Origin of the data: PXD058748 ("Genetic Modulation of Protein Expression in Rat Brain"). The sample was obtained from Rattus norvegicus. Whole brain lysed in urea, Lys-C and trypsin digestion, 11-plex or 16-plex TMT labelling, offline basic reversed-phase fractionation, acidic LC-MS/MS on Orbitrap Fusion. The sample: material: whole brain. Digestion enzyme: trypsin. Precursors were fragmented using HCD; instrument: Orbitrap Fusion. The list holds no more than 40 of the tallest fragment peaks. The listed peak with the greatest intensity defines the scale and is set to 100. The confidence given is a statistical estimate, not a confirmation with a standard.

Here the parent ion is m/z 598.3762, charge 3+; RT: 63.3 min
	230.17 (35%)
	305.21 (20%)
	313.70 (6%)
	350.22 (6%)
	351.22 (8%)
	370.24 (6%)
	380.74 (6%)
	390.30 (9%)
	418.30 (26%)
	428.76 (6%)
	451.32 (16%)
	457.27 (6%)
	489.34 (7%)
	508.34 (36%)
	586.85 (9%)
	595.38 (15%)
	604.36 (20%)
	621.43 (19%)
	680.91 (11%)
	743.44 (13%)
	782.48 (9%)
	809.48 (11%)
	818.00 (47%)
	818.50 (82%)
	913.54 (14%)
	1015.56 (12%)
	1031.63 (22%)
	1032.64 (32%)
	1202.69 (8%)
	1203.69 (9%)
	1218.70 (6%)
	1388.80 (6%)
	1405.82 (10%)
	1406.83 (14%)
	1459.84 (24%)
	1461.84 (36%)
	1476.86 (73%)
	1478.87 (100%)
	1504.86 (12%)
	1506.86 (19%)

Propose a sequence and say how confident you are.
- [TMTpro]-IADRLGLELGK[TMTpro] (99%)

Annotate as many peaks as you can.
451.32 is y1 +K[TMTpro]; 508.34 is y2 +G; 621.43 is y3 +L; 595.38 is y8 2+; 418.30 is b1 +[TMTpro]-I; 489.34 is b2 +A; 604.36 is b3 +D; 380.74 is b4 2+ +R; 586.85 is b8 2+; 743.44 is b4-NH3; 428.76 is b5-NH3 2+; 913.54 is b6-NH3; 457.27 is b6-NH3 2+; 390.30 is a1; 305.21 is intact tag

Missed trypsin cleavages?
1 left uncut: after R4.

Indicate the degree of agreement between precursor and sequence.
We calculate m/z 598.3762, so the error is 0.0 ppm.

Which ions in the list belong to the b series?
b1, b2, b3, b4 and b8.